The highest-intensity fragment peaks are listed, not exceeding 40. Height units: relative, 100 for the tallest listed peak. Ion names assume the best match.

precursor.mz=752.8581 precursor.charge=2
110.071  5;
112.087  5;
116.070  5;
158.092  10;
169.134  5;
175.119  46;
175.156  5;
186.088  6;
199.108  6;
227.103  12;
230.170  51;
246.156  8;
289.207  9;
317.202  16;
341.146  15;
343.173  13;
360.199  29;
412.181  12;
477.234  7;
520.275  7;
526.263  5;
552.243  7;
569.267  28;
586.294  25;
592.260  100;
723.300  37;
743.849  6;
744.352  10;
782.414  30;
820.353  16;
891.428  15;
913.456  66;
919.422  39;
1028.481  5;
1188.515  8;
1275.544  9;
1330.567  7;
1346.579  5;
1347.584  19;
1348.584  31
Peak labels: 175.119 (y(1)); 246.156 (y(2)); 360.199 (y(3)); 586.294 (y(5)); 782.414 (y(7)); 913.456 (y(8)); 1028.481 (y(9)); 1188.515 (y(10)); 317.202 (b(1)); 477.234 (b(2)); 592.260 (b(3)); 723.300 (b(4)); 820.353 (b(5)); 919.422 (b(6)); 158.092 (y(1)-NH3); 343.173 (y(3)-NH3); 569.267 (y(5)-NH3); 289.207 (a(1)); 891.428 (a(6)); 743.849 (precursor-H2O(2+)); 744.352 (precursor-NH3(2+)); 186.088 (internal-NA); 199.108 (internal-PE-CO); 227.103 (internal-PE); 341.146 (internal-PEN); 412.181 (internal-PENA); 112.087 (immonium R-NH3); 230.170 (intact tag)
Best match: (+229.16)-SC(+57.02)DMPVPENAR
Reliability: 99%
PTMs: a TMT 6/10/11-plex tag on the N-terminus and carbamidomethylation on C2
Theoretical neutral mass: 1503.7013 Da
Precursor mass error: +0.2 ppm
Share of listed intensity explained: 85%
Species: Canis lupus
Residues the ladder does not order: P7-E8

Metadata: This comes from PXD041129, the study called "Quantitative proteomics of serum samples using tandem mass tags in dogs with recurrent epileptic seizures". Material from Canis lupus was analysed. The protease used was trypsin. Analysis was carried out on Q Exactive.